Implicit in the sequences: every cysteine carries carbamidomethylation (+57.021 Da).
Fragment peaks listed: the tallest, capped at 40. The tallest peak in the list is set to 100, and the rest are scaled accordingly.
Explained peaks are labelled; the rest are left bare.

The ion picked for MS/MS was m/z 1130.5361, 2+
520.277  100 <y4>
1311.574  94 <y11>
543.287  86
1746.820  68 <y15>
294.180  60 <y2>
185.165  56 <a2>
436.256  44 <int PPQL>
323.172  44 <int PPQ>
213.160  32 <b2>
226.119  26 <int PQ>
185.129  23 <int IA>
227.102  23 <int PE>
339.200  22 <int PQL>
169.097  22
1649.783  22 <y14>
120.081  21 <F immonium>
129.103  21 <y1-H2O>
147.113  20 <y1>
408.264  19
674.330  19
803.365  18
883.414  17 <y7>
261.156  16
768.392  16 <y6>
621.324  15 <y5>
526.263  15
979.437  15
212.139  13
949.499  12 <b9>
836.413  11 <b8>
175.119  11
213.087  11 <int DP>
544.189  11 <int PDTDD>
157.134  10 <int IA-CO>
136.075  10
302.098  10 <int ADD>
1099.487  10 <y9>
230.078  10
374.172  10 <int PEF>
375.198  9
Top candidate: VIADDPPQLPDTDDFTPEFK (high)
Mods: none | Formula: C102H150N22O36 | Mass error: -0.3 ppm | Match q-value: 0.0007 | Precursor neutral mass: 2259.058 Da | Order taken from the database: V1-I2, A3-D5, P7-Q8, P10-D11, T12-D13, P17-E18

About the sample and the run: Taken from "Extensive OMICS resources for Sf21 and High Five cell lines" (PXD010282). Species listed for the study: Spodoptera frugiperda and Trichoplusia ni. Experimental condition: strain: Sf21; material: cells; extract: tryptic peptides, high pH reversed-phase prefractionated; method: MaxQuant Andromeda peak list, HCD FTMS. Proteins were subjected to digestion with trypsin. Fragment m/z values are singly charged equivalents where a charge could be assigned, and as recorded otherwise.